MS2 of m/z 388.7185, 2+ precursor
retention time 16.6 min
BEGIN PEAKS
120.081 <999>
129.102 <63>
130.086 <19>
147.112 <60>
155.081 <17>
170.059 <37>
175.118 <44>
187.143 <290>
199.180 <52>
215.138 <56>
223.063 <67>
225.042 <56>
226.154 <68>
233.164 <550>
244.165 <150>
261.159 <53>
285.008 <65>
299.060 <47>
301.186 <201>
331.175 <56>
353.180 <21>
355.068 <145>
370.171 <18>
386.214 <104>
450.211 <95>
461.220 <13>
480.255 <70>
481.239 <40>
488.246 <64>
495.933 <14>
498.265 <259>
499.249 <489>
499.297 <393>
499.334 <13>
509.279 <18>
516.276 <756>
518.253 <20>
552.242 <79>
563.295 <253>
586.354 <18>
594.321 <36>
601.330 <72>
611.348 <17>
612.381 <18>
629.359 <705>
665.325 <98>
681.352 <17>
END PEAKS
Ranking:
* FLQSGPK | high, 98%
Elemental formula: C36H57N9O10
Monoisotopic mass: 775.4228 Da
Precursor mass error: -0.5 ppm
Explained intensity: 65%
Bonds covered: 5 of 6
From protein: DBF4-type domain-containing protein (SS50377_15091, V6LMY4)
Peak assignments:
147.112 → y(1)
244.165 → y(2)
301.186 → y(3)
516.276 → y(5)
629.359 → y(6)
261.159 → b(2)
129.102 → y(1)-H2O
130.086 → y(1)-NH3
226.154 → y(2)-H2O
498.265 → y(5)-H2O
499.249 → y(5)-NH3
611.348 → y(6)-H2O
233.164 → a(2)
155.081 → GP internal
370.171 → QSGP internal
120.081 → imm F

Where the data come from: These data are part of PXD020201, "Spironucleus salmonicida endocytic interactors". Species sampled: Spironucleus salmonicida. Recorded for this sample: extract: native anti-HA co-immunoprecipitation eluate. The digesting enzyme was trypsin. The peptides were measured on Orbitrap Fusion Lumos.